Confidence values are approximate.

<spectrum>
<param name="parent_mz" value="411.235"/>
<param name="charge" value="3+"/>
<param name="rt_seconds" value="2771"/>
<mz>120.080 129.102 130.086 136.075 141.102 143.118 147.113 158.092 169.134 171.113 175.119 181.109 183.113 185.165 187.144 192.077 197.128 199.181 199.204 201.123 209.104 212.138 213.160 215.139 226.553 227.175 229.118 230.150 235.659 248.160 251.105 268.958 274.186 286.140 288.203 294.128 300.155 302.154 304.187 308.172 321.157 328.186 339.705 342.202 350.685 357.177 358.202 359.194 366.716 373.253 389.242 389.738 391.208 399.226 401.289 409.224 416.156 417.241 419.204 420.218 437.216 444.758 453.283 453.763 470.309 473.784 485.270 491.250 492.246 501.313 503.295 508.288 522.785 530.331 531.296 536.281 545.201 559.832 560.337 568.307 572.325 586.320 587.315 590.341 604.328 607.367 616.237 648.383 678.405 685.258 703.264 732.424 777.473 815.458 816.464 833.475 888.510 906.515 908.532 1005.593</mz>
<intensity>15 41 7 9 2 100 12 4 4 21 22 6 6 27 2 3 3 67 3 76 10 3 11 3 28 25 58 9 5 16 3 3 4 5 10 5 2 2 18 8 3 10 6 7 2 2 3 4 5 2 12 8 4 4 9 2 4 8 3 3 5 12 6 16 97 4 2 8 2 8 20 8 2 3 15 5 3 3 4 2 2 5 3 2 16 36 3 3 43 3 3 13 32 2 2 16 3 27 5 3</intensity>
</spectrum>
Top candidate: GLDLTKLNETK [99%]
Modifications: none
Molecular formula: C53H94N14O19
Share of listed intensity explained: 27%
Backbone bonds with an ion: 8 of 10
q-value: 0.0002
Source protein: Glycoside hydrolase family 65 protein (CBS1_05475, A0AAE5XAZ7)
Protein positions: 583-593
Measured neutral mass: 1230.683 Da
Stretches of unproven order: G1-L2, N8-E9
Peak assignments: 143.118 is a2, 129.102 is y1-H2O, 171.113 is b2, 248.160 is y2, 833.475 is y7, 604.328 is y5, 531.296 is y9^2+, 732.424 is y6, 147.113 is y1, 230.150 is y2-H2O, 417.241 is y7^2+, 491.250 is y4, 130.086 is y1-NH3, 342.202 is int LDL, 586.320 is y5-H2O, 286.140 is b3, 366.716 is y6^2+, 473.784 is y8^2+, 399.226 is b4, 359.194 is y3-H2O, 358.202 is y6-NH3^2+, 357.177 is int LNE, 522.785 is y9-NH3^2+, 485.270 is int KLNE, 815.458 is y7-H2O

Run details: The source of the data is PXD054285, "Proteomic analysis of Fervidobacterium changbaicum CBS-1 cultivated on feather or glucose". The sample originates from Fervidobacterium changbaicum. Peptides were produced with trypsin as the protease. Instrument of acquisition: Orbitrap Exploris 480.